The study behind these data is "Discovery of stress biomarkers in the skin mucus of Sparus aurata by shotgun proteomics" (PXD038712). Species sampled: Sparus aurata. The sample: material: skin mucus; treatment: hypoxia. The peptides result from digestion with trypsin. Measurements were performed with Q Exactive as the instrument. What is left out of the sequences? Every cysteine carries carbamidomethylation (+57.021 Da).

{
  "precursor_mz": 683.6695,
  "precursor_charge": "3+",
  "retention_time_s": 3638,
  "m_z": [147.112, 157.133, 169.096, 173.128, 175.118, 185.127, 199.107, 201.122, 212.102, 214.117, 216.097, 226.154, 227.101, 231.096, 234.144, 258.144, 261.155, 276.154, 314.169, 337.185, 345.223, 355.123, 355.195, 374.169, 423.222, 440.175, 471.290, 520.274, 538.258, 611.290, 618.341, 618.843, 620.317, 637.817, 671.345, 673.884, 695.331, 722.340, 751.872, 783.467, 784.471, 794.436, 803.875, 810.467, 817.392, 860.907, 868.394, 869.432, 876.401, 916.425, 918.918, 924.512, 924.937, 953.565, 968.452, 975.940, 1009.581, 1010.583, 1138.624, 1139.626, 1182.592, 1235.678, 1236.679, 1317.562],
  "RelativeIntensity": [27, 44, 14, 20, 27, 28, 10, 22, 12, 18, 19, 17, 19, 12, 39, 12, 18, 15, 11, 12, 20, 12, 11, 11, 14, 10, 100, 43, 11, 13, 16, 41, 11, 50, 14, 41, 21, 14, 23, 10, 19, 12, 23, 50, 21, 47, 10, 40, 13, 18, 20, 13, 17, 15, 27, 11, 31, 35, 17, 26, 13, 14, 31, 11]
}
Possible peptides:
1) LSQSMLDLREPSQSQDSK [99%]
Chemical formula: C83H141N25O33S; Precursor error: +1.1 ppm; Backbone bonds with an ion: 10 of 17; Neutral mass: 2047.987 Da
Ions assigned:
ion	m/z
y1	147.112
a2	173.128
b2	201.122
y2	234.144
y11²⁺	637.817
y12²⁺	695.331
y13²⁺	751.872
y14²⁺	817.392
y15²⁺	860.907
y8	876.401
y16-NH3²⁺	916.425
y16²⁺	924.937
y17²⁺	968.452